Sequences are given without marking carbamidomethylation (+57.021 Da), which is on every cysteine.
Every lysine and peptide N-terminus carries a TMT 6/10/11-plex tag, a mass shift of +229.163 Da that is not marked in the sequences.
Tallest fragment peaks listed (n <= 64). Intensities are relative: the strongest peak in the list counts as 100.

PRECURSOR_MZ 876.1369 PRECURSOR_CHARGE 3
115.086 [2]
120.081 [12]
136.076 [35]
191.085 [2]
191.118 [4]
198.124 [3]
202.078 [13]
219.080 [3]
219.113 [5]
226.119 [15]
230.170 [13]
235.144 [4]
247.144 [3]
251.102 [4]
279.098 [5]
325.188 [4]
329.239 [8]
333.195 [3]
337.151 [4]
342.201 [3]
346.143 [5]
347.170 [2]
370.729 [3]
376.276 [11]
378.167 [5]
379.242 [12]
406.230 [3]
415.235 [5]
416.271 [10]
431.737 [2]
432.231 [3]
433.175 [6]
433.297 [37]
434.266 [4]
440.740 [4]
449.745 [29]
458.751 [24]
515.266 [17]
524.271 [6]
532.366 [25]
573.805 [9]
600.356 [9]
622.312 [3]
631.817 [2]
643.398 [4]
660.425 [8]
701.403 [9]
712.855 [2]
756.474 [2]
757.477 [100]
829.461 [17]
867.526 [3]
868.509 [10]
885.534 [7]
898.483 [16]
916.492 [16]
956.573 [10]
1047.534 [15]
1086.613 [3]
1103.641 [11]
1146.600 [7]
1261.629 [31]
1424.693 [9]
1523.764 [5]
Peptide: VSPSTQSMVDYVFAQPQVGK
Chance of being right: 0.99
PTMs: only the fixed ones | Molecular formula: C112[13C]8H190N26[15N]2O35S | Mass error: +0.4 ppm | Share of listed intensity explained: 78% | Cleavages seen: 18 of 19 | Measured neutral mass: 2625.389 Da | Termini: one end was not made by the enzyme
Peak annotations: 376.276 [y1], 433.297 [y2], 532.366 [y3], 660.425 [y4], 757.477 [y5], 379.242 [y5²⁺], 885.534 [y6], 956.573 [y7], 1103.641 [y8], 329.239 [b1], 416.271 [b2], 600.356 [b4], 701.403 [b5], 829.461 [b6], 916.492 [b7], 1047.534 [b8], 1146.600 [b9], 1261.629 [b10], 1424.693 [b11], 1523.764 [b12], 643.398 [y4-NH3], 370.729 [y5-NH3²⁺], 868.509 [y6-NH3], 1086.613 [y8-NH3], 898.483 [b7-H2O], 191.085 [int(SM-CO)], 191.118 [int(FA-CO)], 198.124 [int(QP-CO)], 219.080 [int(SM)], 219.113 [int(FA)], 226.119 [int(QP)], 247.144 [int(VF)], 251.102 [int(DY-CO)], 279.098 [int(DY)], 325.188 [int(PQV)], 346.143 [int(MVD)], 347.170 [int(FAQ)], 378.167 [int(VDY)], 433.175 [int(SMVD)], 120.081 [imm F], 136.076 [imm Y], 230.170 [intact tag]

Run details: Sample organism: Chryseobacterium sp. P567. Experimental condition: strain: WX1; material: cells; time: 24 h; medium: doxycycline degradation medium. Digestion was done with trypsin. Instrument: Orbitrap Exploris 480; fragmentation: HCD.